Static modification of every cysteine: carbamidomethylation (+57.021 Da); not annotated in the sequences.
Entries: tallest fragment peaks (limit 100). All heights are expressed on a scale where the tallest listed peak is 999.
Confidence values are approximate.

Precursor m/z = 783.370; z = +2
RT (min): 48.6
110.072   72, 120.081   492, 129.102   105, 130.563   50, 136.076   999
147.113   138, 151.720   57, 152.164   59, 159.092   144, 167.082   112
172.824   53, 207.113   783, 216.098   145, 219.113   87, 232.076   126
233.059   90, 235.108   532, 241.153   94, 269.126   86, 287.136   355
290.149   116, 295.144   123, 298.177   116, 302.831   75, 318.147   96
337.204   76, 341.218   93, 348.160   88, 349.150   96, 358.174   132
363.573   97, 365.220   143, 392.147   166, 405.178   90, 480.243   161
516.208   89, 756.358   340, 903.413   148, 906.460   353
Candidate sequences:
1) YATNAAAFFEDFAK 0.90
Molecular formula: C74H100N16O22; Theoretical neutral mass: 1564.7198 Da; Matched intensity: 72%; Bond coverage: 6 of 13; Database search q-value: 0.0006; Neutral mass: 1564.725 Da
What each peak is:
ion	m/z
imm(F)	120.08
y1-H2O	129.10
imm(Y)	136.08
y1	147.11
a2	207.11
int. TN	216.10
int. AF	219.11
b2	235.11
int. ATN-H2O	269.13
int. ATN	287.14
int. AAF	290.15
int. FF	295.14
b3-H2O	318.15
int. ATNA	358.17
y3	365.22
int. FED	392.15
y4	480.24
y6	756.36
y7	903.41

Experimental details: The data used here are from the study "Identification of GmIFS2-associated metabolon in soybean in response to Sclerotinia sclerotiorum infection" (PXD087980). Derived from Glycine max. Protease: trypsin. Recorded on Q Exactive.